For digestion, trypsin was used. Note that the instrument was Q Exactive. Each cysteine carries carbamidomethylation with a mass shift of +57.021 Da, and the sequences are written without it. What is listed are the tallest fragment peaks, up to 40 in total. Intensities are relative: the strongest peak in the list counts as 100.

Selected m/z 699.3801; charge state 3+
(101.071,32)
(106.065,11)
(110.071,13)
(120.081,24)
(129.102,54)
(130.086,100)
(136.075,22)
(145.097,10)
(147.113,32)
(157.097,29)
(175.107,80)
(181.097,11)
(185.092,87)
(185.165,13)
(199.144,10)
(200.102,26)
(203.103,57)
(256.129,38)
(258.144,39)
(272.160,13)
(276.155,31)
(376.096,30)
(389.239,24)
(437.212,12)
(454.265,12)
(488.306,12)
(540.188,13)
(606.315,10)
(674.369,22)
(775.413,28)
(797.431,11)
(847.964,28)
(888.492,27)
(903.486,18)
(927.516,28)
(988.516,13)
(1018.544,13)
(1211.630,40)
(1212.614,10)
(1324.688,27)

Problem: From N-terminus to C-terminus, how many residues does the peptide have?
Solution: It has 20 residues.

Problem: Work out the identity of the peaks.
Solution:
* 130.086 = y1-NH3
* 185.092 = b2-H2O
* 175.107 = a2
* 203.103 = b2
* 129.102 = y1-H2O
* 1211.630 = y11
* 258.144 = y2-H2O
* 256.129 = b3-H2O
* 101.071 = imm(Q)
* 147.113 = y1
* 276.155 = y2
* 847.964 = y16^2
* 775.413 = y7
* 1324.688 = y12
* 888.492 = y8
* 200.102 = int AQ
* 389.239 = y3
* 674.369 = y6
* 903.486 = y17-NH3^2
* 110.071 = imm(H)
* 272.160 = int TGL
* 437.212 = int LGHE
* 488.306 = y4
* 797.431 = y15^2
* 606.315 = y11^2

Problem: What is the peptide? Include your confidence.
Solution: TTAQTGLVLGHEITGEVIEK [confident]

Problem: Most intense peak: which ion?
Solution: The signal at m/z 130.086 is annotated y1-NH3: the last residue (K), charge 1+ after loss of ammonia.

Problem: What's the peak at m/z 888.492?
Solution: m/z 888.492 represents y8, namely the last 8 residues (ITGEVIEK), charge 1+.